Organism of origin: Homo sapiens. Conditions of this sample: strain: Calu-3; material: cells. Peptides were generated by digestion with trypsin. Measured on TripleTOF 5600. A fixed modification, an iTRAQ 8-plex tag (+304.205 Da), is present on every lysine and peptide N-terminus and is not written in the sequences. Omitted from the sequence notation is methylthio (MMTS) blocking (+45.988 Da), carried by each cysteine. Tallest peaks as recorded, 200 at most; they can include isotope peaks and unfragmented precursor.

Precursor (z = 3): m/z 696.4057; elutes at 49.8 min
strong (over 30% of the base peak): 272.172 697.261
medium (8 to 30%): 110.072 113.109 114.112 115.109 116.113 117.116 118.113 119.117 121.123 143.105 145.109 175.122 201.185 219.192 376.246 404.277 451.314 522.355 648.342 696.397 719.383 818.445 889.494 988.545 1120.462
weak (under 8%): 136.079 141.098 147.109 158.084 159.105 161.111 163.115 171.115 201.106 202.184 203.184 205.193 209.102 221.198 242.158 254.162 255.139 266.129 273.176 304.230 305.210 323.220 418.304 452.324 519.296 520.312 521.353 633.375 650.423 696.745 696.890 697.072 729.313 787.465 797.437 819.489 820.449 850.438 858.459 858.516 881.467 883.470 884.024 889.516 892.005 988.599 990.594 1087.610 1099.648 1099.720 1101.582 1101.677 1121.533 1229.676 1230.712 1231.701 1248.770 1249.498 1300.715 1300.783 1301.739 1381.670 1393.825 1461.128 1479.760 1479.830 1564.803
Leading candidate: VDEAVAVLQAHQAK, very strong, 99%
Modified residues: only the fixed ones | Chemical formula: C78[13C]14H155N25[15N]2O27 | Monoisotopic mass: 2086.1996 Da | Intensity explained: 38% | Cleavages seen: 12 of 13 | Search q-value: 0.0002 | Order taken from the database: L8-Q9
Fragment assignments: immonium H (110.072), reporter ion (113.109), reporter ion (114.112), reporter ion (115.109), reporter ion (116.113), reporter ion (117.116), reporter ion (118.113), reporter ion (119.117), whole tag (305.210), b1 (404.277), y1 (451.314), b2 (519.296), y2 (522.355), y3-NH3 (633.375), b3 (648.342), y3 (650.423), precursor+++ (696.397), b4 (719.383), y4 (787.465), b5 (818.445), y5 (858.516), b6 (889.494), b7 (988.545), y7 (1099.648), b9 (1229.676), b10 (1300.715)